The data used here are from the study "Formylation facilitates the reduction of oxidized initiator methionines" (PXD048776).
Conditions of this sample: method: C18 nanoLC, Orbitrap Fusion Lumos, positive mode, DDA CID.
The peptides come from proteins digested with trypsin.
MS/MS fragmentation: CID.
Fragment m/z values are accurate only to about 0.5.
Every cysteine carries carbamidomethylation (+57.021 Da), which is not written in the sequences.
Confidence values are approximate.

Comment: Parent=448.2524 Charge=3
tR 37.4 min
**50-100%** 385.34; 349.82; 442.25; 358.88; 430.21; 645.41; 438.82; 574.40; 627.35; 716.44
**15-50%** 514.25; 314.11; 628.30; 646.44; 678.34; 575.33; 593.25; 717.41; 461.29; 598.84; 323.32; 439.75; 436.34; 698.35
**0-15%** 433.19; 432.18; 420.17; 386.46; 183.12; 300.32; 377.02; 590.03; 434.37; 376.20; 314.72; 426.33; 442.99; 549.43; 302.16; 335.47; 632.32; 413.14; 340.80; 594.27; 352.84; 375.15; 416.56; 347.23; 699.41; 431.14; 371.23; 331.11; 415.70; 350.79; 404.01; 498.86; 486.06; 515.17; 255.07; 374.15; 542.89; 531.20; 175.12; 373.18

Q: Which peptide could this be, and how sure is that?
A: RGGADGIAAINTVK
Confidence: 99%

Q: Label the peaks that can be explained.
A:
385.34 → b9^2
349.82 → b8^2
358.88 → y7^2
645.41 → y6
574.40 → y5
627.35 → b7
716.44 → y7
514.25 → b6
628.30 → b7+i
646.44 → y6+i
575.33 → y5+i
717.41 → y7+i
461.29 → y4
598.84 → b13^2
323.32 → y6^2
698.35 → b8
549.43 → b12^2
340.80 → b8-H2O^2
347.23 → y3
498.86 → b11^2
515.17 → b6+i

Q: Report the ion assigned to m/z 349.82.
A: The peak at m/z 349.82 is assigned to b8^2, which represents the first 8 residues (RGGADGIA), charge 2+.

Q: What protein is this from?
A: NAD-dependent dihydropyrimidine dehydrogenase subunit PreA (preA, Q8X643), residues 191 to 204.